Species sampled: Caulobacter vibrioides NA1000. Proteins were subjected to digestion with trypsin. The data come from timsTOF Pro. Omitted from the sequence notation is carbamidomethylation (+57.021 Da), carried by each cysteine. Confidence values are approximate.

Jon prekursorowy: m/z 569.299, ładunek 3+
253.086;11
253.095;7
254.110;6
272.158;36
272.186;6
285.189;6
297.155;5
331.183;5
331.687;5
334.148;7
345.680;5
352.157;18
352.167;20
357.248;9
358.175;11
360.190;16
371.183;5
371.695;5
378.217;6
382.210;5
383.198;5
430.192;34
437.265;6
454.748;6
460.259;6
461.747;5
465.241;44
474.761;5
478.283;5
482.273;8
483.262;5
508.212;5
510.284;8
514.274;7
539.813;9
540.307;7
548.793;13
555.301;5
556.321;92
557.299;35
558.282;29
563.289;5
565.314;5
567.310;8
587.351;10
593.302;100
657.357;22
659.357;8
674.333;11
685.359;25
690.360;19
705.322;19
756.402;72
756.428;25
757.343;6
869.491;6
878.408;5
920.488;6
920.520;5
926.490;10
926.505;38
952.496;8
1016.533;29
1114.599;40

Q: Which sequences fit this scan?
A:
* DHVLQPPYVVKPNAE: 99%

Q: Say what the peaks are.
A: 593.30 b5 | 465.24 b4 | 557.30 y10²⁺ | 430.19 y4 | 1016.53 y9 | 558.28 y5 | 756.43 y7 | 657.36 y6 | 690.36 b6 | 352.16 b3 | 360.19 internal PYV | 548.79 y10-NH3²⁺ | 358.18 internal PPY | 587.35 internal PYVVK | 253.10 b2 | 334.15 b3-H2O | 345.68 b6²⁺ | 297.16 b5²⁺ | 563.29 precursor-H2O³⁺

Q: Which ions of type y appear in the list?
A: y4, y5, y6, y7, y9 and y10.

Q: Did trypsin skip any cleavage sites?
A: No missed cleavages.

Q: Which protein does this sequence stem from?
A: D-alanine--D-alanine ligase (ddl, Q9A5A9), residues 136 to 150.

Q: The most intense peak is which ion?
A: The ion b5 accounts for m/z 593.302: the first 5 residues (DHVLQ), charge 1+.